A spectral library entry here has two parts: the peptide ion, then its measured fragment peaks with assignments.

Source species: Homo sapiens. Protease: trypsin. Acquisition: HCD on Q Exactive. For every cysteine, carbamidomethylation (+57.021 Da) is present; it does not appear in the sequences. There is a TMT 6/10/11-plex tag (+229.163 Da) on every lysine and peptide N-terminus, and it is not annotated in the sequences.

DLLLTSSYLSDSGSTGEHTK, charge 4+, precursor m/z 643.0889
101.0710	7	?
110.0713	57	imm H
120.0805	9	?
136.0753	100	imm Y
156.0764	8	?
159.0912	16	?
223.1068	10	?
230.1691	30	cleaved tag
240.0968	9	?
248.1793	13	?
249.1589	9	?
307.6943	8	y3²⁺
345.1964	10	b1
369.2096	18	?
376.2745	39	y1
393.2516	9	?
418.7559	9	?
451.2504	9	y6²⁺
458.2802	24	b2
477.3221	36	y2
523.2769	9	y8²⁺
530.3145	12	?
557.7878	8	y9-H2O²⁺
566.7919	18	y9²⁺
571.3636	73	b3
600.3538	23	?
614.3806	24	y3
624.3054	12	y10²⁺
658.8153	9	y11-H2O²⁺
667.8205	28	y11²⁺
684.4475	49	b4
724.3627	11	y12²⁺
729.4341	11	?
767.4861	8	b5-H2O
785.4945	13	b5
800.4442	15	y5
854.5168	9	b6-H2O
901.4905	9	y6
941.5485	27	b7-H2O
965.4248	9	?
Match confidence: confident

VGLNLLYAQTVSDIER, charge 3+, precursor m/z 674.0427
101.0710	10	imm Q
110.0712	18	?
120.0805	51	?
122.0709	11	?
136.0751	99	imm Y
175.1182	30	y1
183.1484	16	?
187.1433	9	?
201.1224	9	int(TV)
207.1118	8	?
215.1380	8	?
230.1686	28	cleaved tag
294.1797	23	?
312.1902	8	?
365.1552	15	?
376.2740	35	?
386.2586	9	b2
417.2436	24	y3
484.2278	14	?
499.3428	15	b3
505.3162	50	?
512.2234	21	?
597.3109	10	?
604.3842	33	?
613.3851	100	b4
619.3016	24	y5
625.3062	13	?
682.3273	25	?
698.4734	20	a5
718.3699	16	y6
726.4684	72	b5
751.4518	23	?
817.3951	16	?
819.4158	23	y7
839.5519	41	b6
845.3898	25	?
930.4526	8	y8-NH3
947.4750	11	y8
1018.5112	14	y9
1181.5747	12	y10
Match confidence: probable

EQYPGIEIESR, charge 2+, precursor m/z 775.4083
102.0553	28	imm E
112.0872	16	imm R-NH3
120.0809	42	?
136.0755	14	imm Y
147.1127	20	?
158.0923	22	y1-NH3
175.1189	66	y1
230.1695	75	cleaved tag
245.1242	18	y2-NH3
258.1446	20	?
262.1506	100	y2
331.2175	29	a1
344.2128	16	?
359.2126	59	b1
397.2075	32	int(PGIE)
407.7168	12	?
423.2236	13	?
443.2811	16	?
459.2768	21	a2
487.2722	85	b2
504.2774	39	y4
557.3242	20	?
622.3400	43	a3
650.3346	67	b3
685.3826	23	?
804.4091	48	b5
814.4250	66	?
883.4525	13	y8-NH3
889.4974	14	a6
900.4775	79	y8
913.4930	26	?
917.4916	22	b6
1046.5344	46	b7
1063.5421	20	y9
1127.5905	21	?
1174.5745	13	y10-NH3
1191.5995	20	y10
1374.6582	13	?
1391.6791	54	?
1392.6808	82	?
Match confidence: confident

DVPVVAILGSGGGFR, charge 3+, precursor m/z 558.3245
112.0870	4	imm R-NH3
120.0807	18	imm F
136.0754	4	?
157.1332	5	?
158.0920	8	y1-NH3
171.1124	4	int(VA)
175.1186	15	y1
199.1798	4	?
230.1692	8	cleaved tag
271.1621	14	?
291.1443	5	?
305.1600	7	y2-NH3
320.6961	4	?
345.1962	12	b1
362.1810	4	y3-NH3
370.2307	16	?
376.2746	5	?
405.7489	4	?
416.2703	8	a2
419.2022	5	y4-NH3
436.2289	4	y4
444.2650	45	b2
476.2245	4	y5-NH3
493.2508	13	y5
541.3181	11	b3
580.2823	14	y6
612.3910	10	a4
619.2936	6	y7-H2O
620.2773	6	y7-NH3
637.3035	81	y7
639.3842	4	?
640.3859	100	b4
711.4609	7	a5
739.4537	52	b5
750.3871	34	y8
809.4901	4	?
810.4907	60	b6
863.4703	8	y9
923.5752	6	b7
934.5084	7	y10
Match confidence: confident

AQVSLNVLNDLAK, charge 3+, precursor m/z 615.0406
120.0807	8	?
136.0753	6	?
173.1280	5	int(SL-CO)
183.1122	4	int(SL-H2O)
185.1643	5	?
186.1232	8	int(NV-CO)
201.1230	7	int(SL)
214.1179	5	int(NV)
228.1337	16	int(QV)
230.0765	12	int(ND)
230.1692	32	cleaved tag
299.1811	21	?
301.2063	7	b1
308.1862	8	?
315.1663	6	int(QVS)
326.1333	4	?
343.1603	13	int(LND)
355.7228	8	?
376.2750	55	y1
421.7483	4	?
429.2653	27	b2
446.3103	4	?
447.3121	83	y2
471.2834	13	?
500.3384	8	a3
528.3336	33	b3
560.3961	32	y3
597.3549	24	b4-H2O
675.4225	19	y4
700.4548	5	a5
710.4386	8	b5-H2O
728.4493	39	b5
772.4364	6	y5-NH3
789.4653	32	y5
814.4971	9	a6
841.4890	5	?
842.4916	100	b6
902.5483	9	y6
913.5710	5	a7
941.5594	24	b7
Match confidence: confident